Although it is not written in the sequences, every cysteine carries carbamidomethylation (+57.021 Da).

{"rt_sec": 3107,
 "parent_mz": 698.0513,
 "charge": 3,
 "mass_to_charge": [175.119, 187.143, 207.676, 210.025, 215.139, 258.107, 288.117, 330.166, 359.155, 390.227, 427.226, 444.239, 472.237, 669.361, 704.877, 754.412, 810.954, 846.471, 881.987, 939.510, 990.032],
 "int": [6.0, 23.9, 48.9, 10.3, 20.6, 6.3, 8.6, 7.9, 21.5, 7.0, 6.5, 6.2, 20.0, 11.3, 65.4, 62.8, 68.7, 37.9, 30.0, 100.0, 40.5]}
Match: ITDAALVAAATLSDRYITAR (prob. 99%)
Modified residues: none; Share of listed intensity explained: 88%; Bond coverage: 10 of 19; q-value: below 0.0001; Protein's organism: Amycolatopsis mediterranei; Observed mass: 2091.132 Da
Peaks accounted for:
  175.119 y1
  187.143 a2
  215.139 b2
  258.107 internal DAA
  288.117 internal TDA
  330.166 b3
  359.155 internal TDAA
  390.227 y6²⁺
  472.237 b5
  669.361 y12²⁺
  704.877 y13²⁺
  754.412 y14²⁺
  810.954 y15²⁺
  846.471 y16²⁺
  881.987 y17²⁺
  939.510 y18²⁺
  990.032 y19²⁺

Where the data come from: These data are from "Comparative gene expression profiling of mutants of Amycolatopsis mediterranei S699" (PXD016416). The biological material was derived from Amycolatopsis mediterranei S699. Recorded for this sample: material: cells. Protease for the digest: trypsin. The data come from Q Exactive.